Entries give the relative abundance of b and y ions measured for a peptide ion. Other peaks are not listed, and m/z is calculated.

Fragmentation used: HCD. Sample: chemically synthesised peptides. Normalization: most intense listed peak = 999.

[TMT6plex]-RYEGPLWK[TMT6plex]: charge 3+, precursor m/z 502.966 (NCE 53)
193.639	949	b1 2+
275.171	50	b2 2+
339.692	470	b3 2+
368.203	210	b4 2+
376.276	999	y1
386.271	509	b1
416.729	170	b5 2+
549.335	100	b2
562.355	380	y2
675.439	50	y3
678.377	300	b3
735.399	170	b4
832.451	40	b5

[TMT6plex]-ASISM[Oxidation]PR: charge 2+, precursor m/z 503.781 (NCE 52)
175.119	725	y1
272.172	421	y2
301.207	463	b1
388.239	999	b2
501.323	463	b3
588.355	579	b4

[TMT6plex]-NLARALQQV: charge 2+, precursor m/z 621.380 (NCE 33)
118.086	42	y1
246.145	250	y2
342.721	166	b4 2+
344.213	312	b1
374.203	62	y3
378.240	83	b5 2+
434.782	146	b6 2+
457.297	187	b2
498.811	458	b7 2+
528.334	146	b3
562.841	999	b8 2+
684.435	62	b4
714.426	42	y6
785.463	146	y7
868.557	83	b6
898.547	125	y8
996.615	125	b7

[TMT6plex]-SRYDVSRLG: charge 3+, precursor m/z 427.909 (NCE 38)
189.123	110	y2
237.155	240	b2 2+
266.166	20	y5 2+
317.202	80	b1
318.687	30	b3 2+
345.224	60	y3
376.200	999	b4 2+
425.735	130	b5 2+
432.257	549	y4
469.251	180	b6 2+
473.303	10	b2
483.262	30	y8 2+
531.325	579	y5
646.352	210	y6
751.394	10	b4
809.415	100	y7
937.494	20	b6

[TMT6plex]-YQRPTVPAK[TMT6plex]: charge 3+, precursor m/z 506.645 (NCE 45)
272.686	90	y3 2+
339.200	110	b3 2+
376.276	579	y1
387.727	20	b4 2+
393.234	440	b1
438.250	60	b5 2+
447.313	430	y2
487.785	30	b6 2+
521.292	320	b2
536.311	30	b7 2+
544.366	999	y3
563.351	20	y8 2+
571.830	20	b8 2+
643.434	70	y4
677.393	40	b3
744.482	20	y5
841.534	100	y6
875.494	40	b5
974.562	20	b6
1142.652	10	b8

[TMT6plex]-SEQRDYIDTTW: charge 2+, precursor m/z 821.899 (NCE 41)
205.097	348	y1
306.145	212	y2
317.202	272	b1
423.219	999	b5 2+
446.245	575	b2
504.751	197	b6 2+
561.293	136	b7 2+
574.303	409	b3
618.807	893	b8 2+
669.330	30	b9 2+
719.854	30	b10 2+
730.405	76	b4
798.367	15	y6
845.431	151	b5
1008.495	121	b6
1121.579	30	b7
1197.553	76	y9
1236.606	166	b8

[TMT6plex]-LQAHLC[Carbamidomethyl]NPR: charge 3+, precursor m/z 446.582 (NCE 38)
175.119	130	y1
272.172	240	y2
340.208	310	b4 2+
343.254	390	b1
386.215	120	y3
396.750	50	b5 2+
398.698	110	y6 2+
434.216	10	y7 2+
471.313	999	b2
476.765	20	b6 2+
533.787	20	b7 2+
542.350	849	b3
546.245	689	y4
659.329	539	y5
679.409	90	b4
796.388	80	y6
867.425	40	y7
995.484	10	y8

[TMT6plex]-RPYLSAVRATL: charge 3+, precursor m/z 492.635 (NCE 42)
132.102	193	y1
193.639	183	b1 2+
233.150	150	y2
242.166	32	b2 2+
323.697	75	b3 2+
380.239	64	b4 2+
386.271	97	b1
423.755	290	b5 2+
459.274	902	b6 2+
460.288	161	y4
483.324	11	b2
508.808	398	b7 2+
559.356	226	y5
586.859	21	b8 2+
630.393	462	y6
646.387	32	b3
717.425	999	y7
759.471	21	b4
830.509	269	y8
846.503	54	b5
917.541	129	b6
993.573	54	y9
1016.609	32	b7
1090.625	193	y10

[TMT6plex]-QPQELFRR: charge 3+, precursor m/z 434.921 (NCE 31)
120.081	110	imm(F)
166.114	10	y2 2+
175.119	539	y1
239.648	50	y3 2+
296.190	619	y4 2+
331.220	30	y2
358.229	999	b1
360.711	40	y5 2+
424.741	10	y6 2+
455.282	50	b2
473.267	649	y7 2+
478.288	130	y3
564.822	260	b7 2+
583.340	250	b3
591.373	90	y4
712.383	420	b4
720.415	80	y5
825.467	70	b5
848.474	10	y6
945.526	80	y7
972.535	40	b6

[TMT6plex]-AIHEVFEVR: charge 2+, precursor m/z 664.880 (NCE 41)
175.119	799	y1
274.187	999	y2
301.207	909	b1
325.187	10	y5 2+
340.700	989	b4 2+
390.234	350	b5 2+
403.230	60	y3
414.291	689	b2
458.238	40	y7 2+
463.768	70	b6 2+
528.290	50	b7 2+
550.298	130	y4
551.350	450	b3
649.367	320	y5
680.393	589	b4
778.409	190	y6
779.461	230	b5
915.468	270	y7
926.530	90	b6
1028.552	110	y8
1055.572	60	b7

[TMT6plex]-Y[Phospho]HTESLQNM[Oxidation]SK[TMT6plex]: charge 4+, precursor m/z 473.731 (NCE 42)
305.633	170	b2 2+
356.157	120	b3 2+
376.276	999	y1
420.678	140	b4 2+
463.308	619	y2
464.194	400	b5 2+
473.200	100	b1
520.736	160	b6 2+
584.766	180	b7 2+
610.259	170	b2
641.787	70	b8 2+

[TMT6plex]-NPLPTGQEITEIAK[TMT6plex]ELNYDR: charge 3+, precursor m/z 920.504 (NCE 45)
175.119	360	y1
290.146	30	y2
344.213	999	b1
441.266	430	b2
453.209	40	y3
554.350	519	b3
567.252	50	y4
619.341	10	y8 2+
675.883	20	y9 2+
680.336	140	y5
752.450	50	b5
790.928	10	y11 2+
809.379	30	y6
809.472	30	b6
847.470	10	y12 2+
937.530	60	b7
1066.573	60	b8
1166.637	30	y7
1179.657	10	b9
1237.674	60	y8
1350.758	40	y9
1479.800	30	y10
1580.848	40	y11
1693.932	10	y12

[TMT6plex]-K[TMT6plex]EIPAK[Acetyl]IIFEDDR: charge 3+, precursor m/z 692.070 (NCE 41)
175.119	470	y1
290.146	669	y2
294.218	90	b1 2+
358.739	999	b2 2+
405.173	80	y3
415.281	260	b3 2+
463.807	60	b4 2+
499.326	140	b5 2+
534.215	50	y4
584.379	340	b6 2+
587.428	100	b1
640.921	60	b7 2+
681.284	130	y5
716.471	230	b2
794.368	150	y6
829.555	110	b3
907.452	80	y7
997.645	40	b5
1077.557	40	y8
1148.595	50	y9
1167.750	30	b6
1245.647	90	y10
1358.731	20	y11